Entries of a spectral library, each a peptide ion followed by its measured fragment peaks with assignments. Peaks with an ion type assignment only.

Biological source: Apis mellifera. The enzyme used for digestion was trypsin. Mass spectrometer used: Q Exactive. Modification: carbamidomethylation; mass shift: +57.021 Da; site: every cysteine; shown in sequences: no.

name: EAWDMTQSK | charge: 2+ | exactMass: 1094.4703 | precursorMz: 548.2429
129.10  13 <y1-18>
130.09  6 <y1-17>
147.11  7 <y1>
159.09  100 <imm W>
173.09  24 <a2>
183.08  10 <b2-18>
198.09  2 <int. QS-18>
201.09  6 <b2>
216.10  2 <int. QS>
216.13  4 <y2-18>
219.08  4 <int. DM-28>
230.11  7 <int. TQ>
234.14  21 <y2>
247.08  6 <int. DM>
258.12  1 <int. AW>
299.14  1 <int. TQS-18>
317.15  4 <int. TQS>
330.11  5 <int. DMT-18>
344.19  10 <y3-18>
345.18  14 <y3-17>
348.12  4 <int. DMT>
362.20  9 <y3>
369.15  11 <b3-18>
373.15  1 <int. AWD>
439.69  4 <y7-17(2+)>
445.24  7 <y4-18>
463.25  36 <y4>
484.18  10 <b4-18>
576.28  6 <y5-18>
594.29  35 <y5>
691.31  9 <y6-18>
692.29  5 <y6-17>
709.32  68 <y6>
895.39  20 <y7>
966.43  3 <y8>
Confidence in the match: 99%

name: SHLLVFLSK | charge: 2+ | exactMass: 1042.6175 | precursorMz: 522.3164
110.07  37 <imm H>
120.08  62 <imm F>
129.10  59 <y1-18>
130.09  30 <y1-17>
147.11  44 <y1>
197.10  17 <a2>
216.13  10 <y2-18>
225.10  100 <b2>
234.14  32 <y2>
326.24  18 <int. LLV>
338.18  50 <b3>
347.23  15 <y3>
360.23  17 <int. LVF>
451.27  20 <b4>
473.31  5 <int. LLVF>
494.30  21 <y4>
550.33  22 <b5>
593.36  12 <y5>
697.40  27 <b6>
706.45  26 <y6>
819.53  28 <y7>
Confidence in the match: 99%